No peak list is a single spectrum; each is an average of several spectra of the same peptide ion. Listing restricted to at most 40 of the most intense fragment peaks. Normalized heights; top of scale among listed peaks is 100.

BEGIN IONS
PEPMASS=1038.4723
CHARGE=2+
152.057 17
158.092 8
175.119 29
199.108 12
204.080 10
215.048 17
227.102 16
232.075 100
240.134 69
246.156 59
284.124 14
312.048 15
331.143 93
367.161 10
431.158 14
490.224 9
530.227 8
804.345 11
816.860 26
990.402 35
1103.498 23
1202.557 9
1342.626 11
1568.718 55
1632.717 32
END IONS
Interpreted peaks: 232.08 -> b2; 331.14 -> b3; 246.16 -> y2; 1568.72 -> b15-H2O; 990.40 -> y9; 1632.72 -> y15; 175.12 -> y1; 816.86 -> y15(2+); 1103.50 -> y10; 227.10 -> int(PE); 284.12 -> int(PEG); 431.16 -> int(PEGM[+15.9949]); 199.11 -> int(PE-CO); 1342.63 -> y13-CH4SO; 804.35 -> y7; 204.08 -> a2; 1202.56 -> y11; 490.22 -> y4; 530.23 -> int(PEGM[+15.9949]V); 158.09 -> y1-NH3
Proposed peptide: AC[+57.0215]VIPEGM[+15.9949]VIGENAEEDAR, 99%
Modifications: carbamidomethylation on C2 and oxidation on M8
Formula: C84H138N24O33S2
Calculated mass: 2074.9300 Da
Intensity explained: 82%

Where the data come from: organism=Escherichia coli. MS2 fragmentation method: HCD.